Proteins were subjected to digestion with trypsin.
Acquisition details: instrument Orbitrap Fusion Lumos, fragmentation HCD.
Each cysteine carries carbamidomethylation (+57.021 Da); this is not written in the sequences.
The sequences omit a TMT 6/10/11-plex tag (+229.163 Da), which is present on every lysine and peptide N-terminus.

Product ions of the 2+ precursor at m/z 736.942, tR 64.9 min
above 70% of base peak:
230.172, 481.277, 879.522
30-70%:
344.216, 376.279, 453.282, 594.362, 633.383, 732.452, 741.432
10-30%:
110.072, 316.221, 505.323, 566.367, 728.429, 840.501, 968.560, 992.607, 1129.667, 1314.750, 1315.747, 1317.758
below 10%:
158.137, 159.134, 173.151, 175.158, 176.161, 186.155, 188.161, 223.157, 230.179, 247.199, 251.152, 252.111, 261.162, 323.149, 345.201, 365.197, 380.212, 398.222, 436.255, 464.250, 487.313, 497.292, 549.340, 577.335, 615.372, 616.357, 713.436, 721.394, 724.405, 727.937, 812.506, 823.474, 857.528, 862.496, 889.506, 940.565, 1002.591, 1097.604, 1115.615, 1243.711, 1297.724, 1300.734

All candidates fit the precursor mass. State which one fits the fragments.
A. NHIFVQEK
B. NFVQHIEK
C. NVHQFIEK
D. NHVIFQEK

A, namely NHIFVQEK.

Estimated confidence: 0.99
Fragment assignments: 110.07 (immonium H), 223.16 (HI-CO internal), 230.17 (whole tag), 251.15 (HI internal), 261.16 (IF internal), 316.22 (a1), 344.22 (b1), 376.28 (y1), 398.22 (HIF internal), 453.28 (a2), 464.25 (b2-NH3), 481.28 (b2), 487.31 (y2-H2O), 497.29 (HIFV internal), 505.32 (y2), 566.37 (a3), 577.34 (b3-NH3), 594.36 (b3), 615.37 (y3-H2O), 616.36 (y3-NH3), 633.38 (y3), 713.44 (a4), 724.41 (b4-NH3), 727.94 (p-H2O^2), 728.43 (p-NH3^2), 732.45 (y4), 741.43 (b4), 812.51 (a5), 823.47 (b5-NH3), 840.50 (b5), 862.50 (y5-NH3), 879.52 (y5), 940.57 (a6), 968.56 (b6), 992.61 (y6), 1097.60 (b7), 1129.67 (y7)